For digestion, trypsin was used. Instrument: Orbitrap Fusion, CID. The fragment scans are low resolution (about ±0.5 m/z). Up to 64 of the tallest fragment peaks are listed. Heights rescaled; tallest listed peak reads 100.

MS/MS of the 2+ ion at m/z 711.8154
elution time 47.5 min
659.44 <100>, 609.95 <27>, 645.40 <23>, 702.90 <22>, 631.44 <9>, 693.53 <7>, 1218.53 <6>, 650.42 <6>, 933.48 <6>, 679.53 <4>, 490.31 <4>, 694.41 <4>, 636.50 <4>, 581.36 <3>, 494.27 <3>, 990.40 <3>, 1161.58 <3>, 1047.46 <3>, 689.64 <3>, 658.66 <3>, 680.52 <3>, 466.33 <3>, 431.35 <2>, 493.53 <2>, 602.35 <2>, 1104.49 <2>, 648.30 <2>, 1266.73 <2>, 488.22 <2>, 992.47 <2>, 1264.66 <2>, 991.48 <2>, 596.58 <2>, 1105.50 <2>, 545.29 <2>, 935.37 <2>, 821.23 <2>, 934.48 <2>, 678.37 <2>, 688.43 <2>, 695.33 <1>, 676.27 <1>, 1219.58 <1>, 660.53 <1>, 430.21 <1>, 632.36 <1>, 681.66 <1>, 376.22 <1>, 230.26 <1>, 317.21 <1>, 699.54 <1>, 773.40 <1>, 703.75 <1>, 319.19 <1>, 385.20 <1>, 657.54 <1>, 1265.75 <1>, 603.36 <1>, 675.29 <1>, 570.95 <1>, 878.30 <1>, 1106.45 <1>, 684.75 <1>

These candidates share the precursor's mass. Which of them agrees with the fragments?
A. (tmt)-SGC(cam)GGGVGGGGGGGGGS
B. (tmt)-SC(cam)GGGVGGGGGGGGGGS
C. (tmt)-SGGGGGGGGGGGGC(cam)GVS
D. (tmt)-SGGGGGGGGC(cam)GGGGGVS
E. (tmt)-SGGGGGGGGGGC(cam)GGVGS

The peptide is (tmt)-SGGGGGGGGC(cam)GGGGGVS (D). Matched b and y ions: 3 for A, 4 for B, 15 for C, 22 for D and 18 for E.

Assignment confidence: 0.99
Explained peaks:
* 431.35 = b3
* 490.31 = y7
* 602.35 = b6
* 603.36 = b6 13C
* 631.44 = a7
* 650.42 = y8
* 659.44 = b7
* 660.53 = b7 13C
* 702.90 = prec-18^2
* 933.48 = b10
* 934.48 = b10 13C
* 990.40 = b11
* 991.48 = b11 13C
* 1047.46 = b12
* 1104.49 = b13
* 1105.50 = b13 13C
* 1161.58 = b14
* 1218.53 = b15
* 1219.58 = b15 13C